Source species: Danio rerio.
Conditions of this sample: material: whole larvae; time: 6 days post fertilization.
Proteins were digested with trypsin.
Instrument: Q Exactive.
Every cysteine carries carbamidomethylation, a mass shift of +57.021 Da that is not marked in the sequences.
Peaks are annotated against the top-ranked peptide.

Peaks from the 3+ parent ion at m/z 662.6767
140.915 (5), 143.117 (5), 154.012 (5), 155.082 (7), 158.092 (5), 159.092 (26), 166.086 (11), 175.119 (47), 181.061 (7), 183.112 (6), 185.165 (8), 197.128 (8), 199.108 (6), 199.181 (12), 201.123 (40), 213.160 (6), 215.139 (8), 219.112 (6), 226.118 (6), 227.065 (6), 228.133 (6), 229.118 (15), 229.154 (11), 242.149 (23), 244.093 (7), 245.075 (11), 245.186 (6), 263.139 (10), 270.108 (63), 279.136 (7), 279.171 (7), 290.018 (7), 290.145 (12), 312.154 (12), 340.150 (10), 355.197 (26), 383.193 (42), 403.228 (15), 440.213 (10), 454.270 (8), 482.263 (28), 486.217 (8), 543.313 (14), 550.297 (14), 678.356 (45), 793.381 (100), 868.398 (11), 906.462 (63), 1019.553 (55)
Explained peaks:
- internal PG, 155.082
- y1-NH3, 158.092
- y1, 175.119
- internal IV-CO, 185.165
- internal DI-CO, 201.123
- internal IV, 213.160
- internal QP, 226.118
- b2-H2O, 227.065
- internal DI, 229.118
- internal IQ, 242.149
- internal DQ, 244.093
- b2, 245.075
- internal PGD, 270.108
- y2, 290.145
- b3-H2O, 340.150
- internal PGDI, 383.193
- y3, 403.228
- b4, 486.217
- y4, 550.297
- y5, 678.356
- y6, 793.381
- b8, 868.398
- y7, 906.462
- y8, 1019.553
Match: EDIQPGDIVLIDQFIDR, 99%
Modified residues: none
Elemental formula: C88H140N22O30
Calculated monoisotopic mass: 1985.0106 Da
Precursor mass error: -1.2 ppm
Backbone bonds with an ion: 11 of 16
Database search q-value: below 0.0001
Taxon: Danio rerio
Order taken from the database: E1-D2, I3-Q4, P5-I8